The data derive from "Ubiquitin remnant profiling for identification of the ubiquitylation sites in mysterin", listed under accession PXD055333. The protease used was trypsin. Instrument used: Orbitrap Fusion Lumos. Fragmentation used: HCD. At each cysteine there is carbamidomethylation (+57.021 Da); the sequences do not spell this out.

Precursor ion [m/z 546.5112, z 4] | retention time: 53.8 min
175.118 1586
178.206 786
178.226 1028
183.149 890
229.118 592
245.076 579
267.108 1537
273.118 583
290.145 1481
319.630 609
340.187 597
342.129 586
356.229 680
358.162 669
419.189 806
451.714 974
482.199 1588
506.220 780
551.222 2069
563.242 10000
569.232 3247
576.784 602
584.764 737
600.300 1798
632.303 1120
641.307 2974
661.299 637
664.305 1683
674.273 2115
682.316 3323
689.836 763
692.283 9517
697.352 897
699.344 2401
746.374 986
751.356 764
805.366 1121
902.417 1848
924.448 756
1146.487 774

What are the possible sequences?
HESGASIK[GG]IDEPLEGSEDR
Match probability: 99%

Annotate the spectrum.
175.12 y(1), 229.12 ID internal, 245.08 DE internal, 267.11 b(2), 273.12 y(2)-NH3, 290.15 y(2), 340.19 EPL internal, 342.13 DEP internal, 356.23 IK[GG] internal, 358.16 IDE internal, 419.19 y(3), 451.71 y(8)++, 482.20 b(5), 506.22 y(4), 551.22 b(6)-H2O, 563.24 y(5), 569.23 b(6), 576.78 b(10)++, 600.30 K[GG]IDE internal, 632.30 b(11)-H2O++, 641.31 b(11)++, 664.31 b(7)-H2O, 674.27 y(6)-H2O, 682.32 b(7), 689.84 b(12)++, 692.28 y(6), 746.37 b(13)++, 751.36 y(12)++, 805.37 y(7), 902.42 y(8), 924.45 b(8), 1146.49 y(10)

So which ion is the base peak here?
Ion: y(5). m/z: 563.242. Corresponds to the last 5 residues (GSEDR), charge 1+.

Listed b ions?
b2, b5, b6, b7, b8, b10, b11, b12 and b13.

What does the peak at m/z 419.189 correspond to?
m/z 419.189: y(3), the last 3 residues (EDR), charge 1+.

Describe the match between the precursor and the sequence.
By calculation the m/z is 546.5107, which means an error of +0.9 ppm.